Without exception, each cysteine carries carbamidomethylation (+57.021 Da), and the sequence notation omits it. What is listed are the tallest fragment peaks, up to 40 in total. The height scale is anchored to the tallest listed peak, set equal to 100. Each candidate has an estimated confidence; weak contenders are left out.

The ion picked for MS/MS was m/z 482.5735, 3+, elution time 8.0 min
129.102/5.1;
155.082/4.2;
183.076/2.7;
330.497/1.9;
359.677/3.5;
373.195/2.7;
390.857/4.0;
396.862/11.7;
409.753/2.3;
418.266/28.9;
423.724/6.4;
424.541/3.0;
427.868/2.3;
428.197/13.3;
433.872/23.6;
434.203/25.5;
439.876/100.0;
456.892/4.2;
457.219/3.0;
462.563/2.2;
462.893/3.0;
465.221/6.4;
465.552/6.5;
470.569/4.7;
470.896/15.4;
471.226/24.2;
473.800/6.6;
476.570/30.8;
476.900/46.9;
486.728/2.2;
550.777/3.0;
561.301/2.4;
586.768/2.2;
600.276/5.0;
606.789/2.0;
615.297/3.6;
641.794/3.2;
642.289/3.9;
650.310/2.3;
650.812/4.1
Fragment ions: 561.30 [y4], 423.72 [y6²⁺], 373.20 [y8³⁺], 600.28 [b5], 650.31 [b10²⁺], 129.10 [y1-H2O], 550.78 [y8-NH3²⁺], 615.30 [y9-NH3²⁺], 650.81 [y10-NH3²⁺], 183.08 [b2-NH3], 434.20 [b7-H2O²⁺], 641.79 [b10-NH3²⁺], 476.57 [precursor-H2O³⁺], 476.90 [precursor-NH3³⁺]
Potential peptides:
- QAERDREEREK: 90%
PTMs: none
Formula: C56H96N22O23
Monoisotopic mass: 1444.7019 Da
Precursor error: -2.2 ppm
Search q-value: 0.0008
Organism: Trichoplusia ni
Stretches of unproven order: Q1-E3, R4-D5, R6-E7, E8-E10

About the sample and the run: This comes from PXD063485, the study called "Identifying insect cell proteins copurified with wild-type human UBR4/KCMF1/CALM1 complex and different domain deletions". organism=Trichoplusia ni. Sample conditions: strain: High Five cells; material: purified recombinant human UBR4/KCMF1/CALM1 complex with copurified insect proteins; extract: HisTrap affinity and size-exclusion purification. Proteins were subjected to digestion with trypsin. Spectra were acquired by HCD fragmentation; the instrument was Orbitrap Exploris 480.